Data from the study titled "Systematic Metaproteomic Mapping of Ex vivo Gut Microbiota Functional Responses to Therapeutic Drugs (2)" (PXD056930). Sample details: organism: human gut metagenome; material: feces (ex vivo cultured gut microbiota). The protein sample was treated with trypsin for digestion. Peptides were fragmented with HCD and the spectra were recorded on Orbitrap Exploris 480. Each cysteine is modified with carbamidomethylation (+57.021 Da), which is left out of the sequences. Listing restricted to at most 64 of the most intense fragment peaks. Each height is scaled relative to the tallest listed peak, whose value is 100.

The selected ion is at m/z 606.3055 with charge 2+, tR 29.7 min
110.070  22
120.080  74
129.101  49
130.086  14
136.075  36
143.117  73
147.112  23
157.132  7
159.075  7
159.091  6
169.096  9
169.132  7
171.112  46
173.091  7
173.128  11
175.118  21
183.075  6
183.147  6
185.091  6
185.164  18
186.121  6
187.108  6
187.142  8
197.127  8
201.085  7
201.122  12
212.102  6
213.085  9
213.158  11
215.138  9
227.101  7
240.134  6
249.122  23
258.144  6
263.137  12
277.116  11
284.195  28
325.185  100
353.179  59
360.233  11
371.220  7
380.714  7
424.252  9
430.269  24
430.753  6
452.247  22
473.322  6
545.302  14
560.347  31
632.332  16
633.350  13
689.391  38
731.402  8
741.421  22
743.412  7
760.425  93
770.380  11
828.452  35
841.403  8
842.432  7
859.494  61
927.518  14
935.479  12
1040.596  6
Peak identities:
| m/z | ion |
|---|---|
| 120.080 | immonium F |
| 129.101 | y(1)-H2O |
| 130.086 | y(1)-NH3 |
| 147.112 | y(1) |
| 249.122 | a(2) |
| 277.116 | b(2) |
| 633.350 | y(5) |
| 935.479 | y(8) |
Possible sequences:
1. FETSNPELFK [90%]
Mods: none
Molecular formula: C56H82N12O18
Precursor mass error: +7.8 ppm
Observed mass: 1210.596 Da